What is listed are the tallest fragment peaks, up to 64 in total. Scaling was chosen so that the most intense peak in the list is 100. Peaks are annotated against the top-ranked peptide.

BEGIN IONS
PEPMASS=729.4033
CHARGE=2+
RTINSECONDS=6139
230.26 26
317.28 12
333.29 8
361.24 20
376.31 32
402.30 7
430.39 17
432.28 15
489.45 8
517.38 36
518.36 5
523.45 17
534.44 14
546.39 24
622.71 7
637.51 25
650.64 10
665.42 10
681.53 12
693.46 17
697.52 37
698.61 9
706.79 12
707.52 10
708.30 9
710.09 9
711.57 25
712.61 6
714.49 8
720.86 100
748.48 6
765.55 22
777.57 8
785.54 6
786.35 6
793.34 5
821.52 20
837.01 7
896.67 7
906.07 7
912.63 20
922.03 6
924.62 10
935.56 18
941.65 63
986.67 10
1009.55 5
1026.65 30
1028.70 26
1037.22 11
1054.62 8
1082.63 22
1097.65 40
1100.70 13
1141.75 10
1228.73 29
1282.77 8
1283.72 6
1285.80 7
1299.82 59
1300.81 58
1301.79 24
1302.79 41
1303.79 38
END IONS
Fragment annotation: 333.29 -> a1, 361.24 -> b1, 376.31 -> y1, 432.28 -> b2, 523.45 -> y2, 546.39 -> b3, 637.51 -> y3, 665.42 -> a4, 693.46 -> b4, 720.86 -> p-H2O++, 748.48 -> y4-NH3, 765.55 -> y4, 821.52 -> b5, 912.63 -> y5, 935.56 -> b6, 1009.55 -> y6-NH3, 1026.65 -> y6, 1054.62 -> a7, 1082.63 -> b7, 1097.65 -> y7
Suggested sequence: [+229.1629]-MANFQNFK[+229.1629] 99%
PTMs: a TMT 6/10/11-plex tag on the N-terminus and a TMT 6/10/11-plex tag on K8
Theoretical neutral mass: 1456.7903 Da
Error: +1.2 ppm
Share of listed intensity explained: 38%
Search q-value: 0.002
Measured neutral mass: 1456.792 Da

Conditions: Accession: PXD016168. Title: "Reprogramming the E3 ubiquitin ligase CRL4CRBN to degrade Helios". Organism of origin: Homo sapiens. Sample conditions: run type: fraction series; strain: Jurkat; material: cells; health: T-cell acute lymphoblastic leukemia cell line; time: 4 hours; tmt channels: vehicle (DMSO) x3, ALV1 1 µM, ALV2 1 µM; fraction: 17. Protease: trypsin. The fragmentation method was CID, and the measurements were made on Orbitrap Fusion Lumos. Low-resolution MS/MS; allow 0.5 m/z on fragment masses.